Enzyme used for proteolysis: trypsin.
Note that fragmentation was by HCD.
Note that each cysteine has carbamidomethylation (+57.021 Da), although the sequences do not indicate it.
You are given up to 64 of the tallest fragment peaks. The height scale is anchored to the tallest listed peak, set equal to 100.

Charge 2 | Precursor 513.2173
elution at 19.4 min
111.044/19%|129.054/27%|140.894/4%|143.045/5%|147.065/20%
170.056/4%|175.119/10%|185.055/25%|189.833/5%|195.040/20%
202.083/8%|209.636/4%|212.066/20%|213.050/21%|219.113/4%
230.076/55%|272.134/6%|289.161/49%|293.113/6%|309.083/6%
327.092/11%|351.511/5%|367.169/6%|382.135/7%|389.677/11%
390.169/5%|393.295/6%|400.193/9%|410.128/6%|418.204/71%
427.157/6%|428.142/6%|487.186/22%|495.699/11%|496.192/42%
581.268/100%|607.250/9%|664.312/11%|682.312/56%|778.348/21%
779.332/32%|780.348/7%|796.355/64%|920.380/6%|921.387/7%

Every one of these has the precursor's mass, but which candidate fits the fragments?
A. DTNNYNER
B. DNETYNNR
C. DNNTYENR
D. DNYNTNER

Select C (DNNTYENR).

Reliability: near certain
Assignments: 175.119 -> y1, 202.083 -> a2, 212.066 -> b2-18, 213.050 -> b2-17, 230.076 -> b2, 272.134 -> y2-17, 289.161 -> y2, 293.113 -> internal-YE, 327.092 -> b3-17, 389.677 -> y6-18(2+), 390.169 -> y6-17(2+), 400.193 -> y3-18, 418.204 -> y3, 427.157 -> b4-18, 428.142 -> b4-17, 581.268 -> y4, 682.312 -> y5, 778.348 -> y6-18, 779.332 -> y6-17, 796.355 -> y6